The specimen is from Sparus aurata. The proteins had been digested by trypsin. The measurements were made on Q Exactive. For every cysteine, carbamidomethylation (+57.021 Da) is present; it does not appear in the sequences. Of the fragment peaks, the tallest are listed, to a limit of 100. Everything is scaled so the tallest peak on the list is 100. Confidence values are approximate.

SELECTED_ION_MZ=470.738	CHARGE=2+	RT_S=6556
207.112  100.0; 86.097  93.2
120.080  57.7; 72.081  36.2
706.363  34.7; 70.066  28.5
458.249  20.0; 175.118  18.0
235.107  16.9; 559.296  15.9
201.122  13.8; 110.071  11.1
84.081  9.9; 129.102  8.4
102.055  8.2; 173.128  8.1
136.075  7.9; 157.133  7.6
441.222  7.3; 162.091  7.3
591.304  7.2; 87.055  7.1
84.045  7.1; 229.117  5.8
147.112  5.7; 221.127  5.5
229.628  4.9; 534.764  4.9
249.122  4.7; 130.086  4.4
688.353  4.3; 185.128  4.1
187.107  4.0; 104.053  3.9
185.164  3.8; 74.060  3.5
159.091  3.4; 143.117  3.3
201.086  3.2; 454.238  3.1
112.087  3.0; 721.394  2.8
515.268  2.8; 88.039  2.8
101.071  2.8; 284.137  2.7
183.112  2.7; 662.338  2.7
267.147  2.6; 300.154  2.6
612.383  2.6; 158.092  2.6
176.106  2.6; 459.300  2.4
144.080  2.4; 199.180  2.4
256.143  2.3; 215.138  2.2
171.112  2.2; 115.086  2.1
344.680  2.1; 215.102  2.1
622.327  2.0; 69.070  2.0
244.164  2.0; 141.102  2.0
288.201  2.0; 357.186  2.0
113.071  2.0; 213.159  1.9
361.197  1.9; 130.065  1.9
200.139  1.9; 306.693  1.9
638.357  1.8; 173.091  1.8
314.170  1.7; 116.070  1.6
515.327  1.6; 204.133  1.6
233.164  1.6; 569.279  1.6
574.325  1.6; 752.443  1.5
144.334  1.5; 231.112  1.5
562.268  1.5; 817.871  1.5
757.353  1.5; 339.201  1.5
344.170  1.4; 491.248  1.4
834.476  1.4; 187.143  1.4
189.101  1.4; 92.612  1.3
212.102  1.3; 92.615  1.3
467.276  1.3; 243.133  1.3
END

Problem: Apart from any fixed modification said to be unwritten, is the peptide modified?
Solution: No.

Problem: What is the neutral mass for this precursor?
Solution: That works out to 939.461 Da: (m/z − 1.00728) × 2.

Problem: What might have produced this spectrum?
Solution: SFFTPWR
Match confidence: 99%

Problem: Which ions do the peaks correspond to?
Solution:
y1 175.12
y2 361.20
y3 458.25
y4 559.30
y5 706.36
b2 235.11
y1-NH3 158.09
y2-NH3 344.17
y3-NH3 441.22
y5-H2O 688.35
y5-H2O^2 344.68
b5-H2O 562.27
a2 207.11
FT-CO internal 221.13
FT-H2O internal 231.11
FT internal 249.12
PW-CO internal 256.14
PW internal 284.14
imm(P) 70.07
imm(T) 74.06
imm(R-NH3) 112.09
imm(F) 120.08
imm(W) 159.09

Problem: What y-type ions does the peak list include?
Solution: y1, y2, y3, y4 and y5.